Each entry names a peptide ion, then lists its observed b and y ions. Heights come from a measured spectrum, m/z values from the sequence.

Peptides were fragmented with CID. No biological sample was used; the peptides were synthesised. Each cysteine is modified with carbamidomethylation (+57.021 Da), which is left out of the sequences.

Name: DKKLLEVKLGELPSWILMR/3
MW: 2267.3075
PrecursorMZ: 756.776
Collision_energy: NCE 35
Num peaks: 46
243.158 1 b4++
244.129 3 b2
306.159 1 y2
364.221 1 b6++
372.224 3 b3
419.243 4 y3
451.749 13 y7++
477.803 4 b8++
485.308 7 b4
508.292 3 y8++
532.328 6 y4
534.345 6 b9++
562.856 5 b10++
598.392 8 b5
601.324 1 y10++
627.377 10 b11++
683.919 43 b12++
721.913 14 y12++
727.435 10 b6
732.445 7 b13++
771.447 16 y13++
775.961 2 b14++
805.439 10 y6
826.503 15 b7
835.969 15 y14++
869.001 4 b15++
892.511 32 y15++
902.492 100 y7
925.543 4 b16++
949.053 45 y16++
954.598 6 b8
982.085 2 b17++
1013.100 25 y17++
1015.576 16 y8
1047.605 3 b18++
1067.682 2 b9
1124.704 3 b10
1144.618 5 y9
1201.640 18 y10
1253.746 2 b11
1314.724 8 y11
1366.830 4 b12
1442.819 1 y12
1541.887 1 y13
1670.930 1 y14
1736.995 1 b15

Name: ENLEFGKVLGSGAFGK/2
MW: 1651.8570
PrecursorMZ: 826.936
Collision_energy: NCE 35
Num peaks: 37
244.093 4 b2
351.203 18 y3
357.177 9 b3
418.237 2 y9++
422.240 4 y4
459.240 3 b8++
479.261 14 y5
482.285 8 y10++
486.219 7 b4
544.293 4 b10++
566.293 13 y6
584.330 13 y12++
616.320 9 b12++
623.315 38 y7
633.288 8 b5
648.851 11 y13++
690.309 4 b6
705.393 18 y14++
725.372 8 b14++
736.399 32 y8
762.414 54 y15++
818.404 100 b7
835.467 26 y9
917.473 20 b8
963.562 11 y10
1020.584 45 y11
1030.557 21 b9
1087.578 7 b10
1167.652 45 y12
1174.610 5 b11
1231.632 2 b12
1296.695 11 y13
1302.669 3 b13
1409.779 3 y14
1449.737 4 b14
1506.759 6 b15
1523.822 2 y15

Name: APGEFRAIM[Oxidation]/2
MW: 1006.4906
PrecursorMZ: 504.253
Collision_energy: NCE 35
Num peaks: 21
166.053 7 y1
169.097 3 b2
226.119 1 b3
279.137 2 y2
327.176 2 y5++
329.669 1 b6++
350.174 1 y3
355.161 9 b4
365.188 1 b7++
391.697 1 y6++
420.208 2 y7++
421.730 5 b8++
468.734 100 y8++
506.276 1 y4
653.344 20 y5
658.331 2 b6
729.368 3 b7
782.387 3 y6
839.408 23 y7
842.452 16 b8
936.461 1 y8

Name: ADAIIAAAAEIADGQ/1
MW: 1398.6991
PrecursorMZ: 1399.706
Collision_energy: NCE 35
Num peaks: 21
390.162 1 y4
484.277 1 b5
503.246 1 y5
555.314 4 b6
626.351 10 b7
632.289 1 y6
697.388 22 b8
703.326 3 y7
768.425 29 b9
774.363 5 y8
845.400 5 y9
897.468 92 b10
916.437 6 y10
1010.552 100 b11
1029.521 3 y11
1081.589 53 b12
1142.605 1 y12
1196.616 25 b13
1213.642 1 y13
1253.637 41 b14
1328.669 1 y14

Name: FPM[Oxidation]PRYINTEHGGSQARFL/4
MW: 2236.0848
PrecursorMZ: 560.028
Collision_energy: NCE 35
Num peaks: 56
218.139 1 y3++
245.128 7 b2
279.170 2 y2
317.687 1 y5++
323.163 1 b5++
361.203 1 y6++
389.714 2 y7++
392.164 2 b3
404.694 1 b6++
418.225 4 y8++
435.271 5 y3
439.550 1 y12+++
461.236 5 b7++
468.224 12 b11+++
486.754 21 y9++
487.231 21 b12+++
489.217 4 b4
506.238 24 b13+++
506.309 24 y4
518.258 5 b8++
535.249 19 b14+++
551.275 51 y10++
568.781 2 b9++
577.935 4 b15+++
583.632 3 y15+++
601.799 7 y11++
615.983 52 y16+++
633.303 10 b10++
634.367 10 y5
645.318 6 b5
653.648 5 b17+++
658.821 24 y12++
664.995 100 y17+++
697.346 53 y18+++
701.832 29 b11++
702.671 23 b18+++
715.363 4 y13++
721.399 6 y6
730.343 3 b12++
778.421 7 y7
796.894 2 y14++
802.370 2 b14++
808.381 1 b6
835.442 13 y8
866.399 1 b15++
901.918 1 b16++
921.465 1 b7
923.471 2 y16++
972.501 2 y9
979.968 1 b17++
1035.508 1 b8
1101.544 1 y10
1136.556 1 b9
1202.591 1 y11
1265.598 1 b10
1402.657 1 b11

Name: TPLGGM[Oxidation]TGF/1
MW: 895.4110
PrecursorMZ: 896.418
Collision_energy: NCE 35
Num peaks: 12
312.192 9 b3
324.155 8 y3
369.213 10 b4
426.235 16 b5
471.191 14 y4
528.212 15 y5
573.270 40 b6
585.234 60 y6
674.318 65 b7
698.318 100 y7
731.339 63 b8
795.371 64 y8

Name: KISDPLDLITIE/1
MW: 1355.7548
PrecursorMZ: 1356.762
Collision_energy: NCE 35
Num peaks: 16
444.245 3 b4
475.276 1 y4
541.298 1 b5
588.360 1 y5
654.382 4 b6
703.387 1 y6
769.409 22 b7
816.471 1 y7
882.493 15 b8
913.524 19 y8
995.577 53 b9
1028.551 1 y9
1096.625 22 b10
1115.583 1 y10
1209.709 100 b11
1228.667 1 y11

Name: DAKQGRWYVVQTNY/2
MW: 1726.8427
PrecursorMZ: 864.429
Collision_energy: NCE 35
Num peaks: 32
296.124 4 y2
315.166 1 b3
397.172 13 y3
443.225 6 b4
500.246 1 b5
503.249 1 b8++
525.230 20 y4
552.783 7 b9++
602.317 9 b10++
614.809 2 y9++
624.299 18 y5
643.320 2 y10++
656.347 11 b6
666.346 31 b11++
716.870 26 b12++
723.367 6 y6
771.397 21 y12++
773.892 79 b13++
806.915 68 y13++
842.427 23 b7
886.430 3 y7
1005.490 34 b8
1072.510 3 y8
1104.558 84 b9
1203.627 100 b10
1228.611 1 y9
1285.632 13 y10
1331.686 30 b11
1413.691 7 y11
1432.733 3 b12
1541.786 1 y12
1546.776 1 b13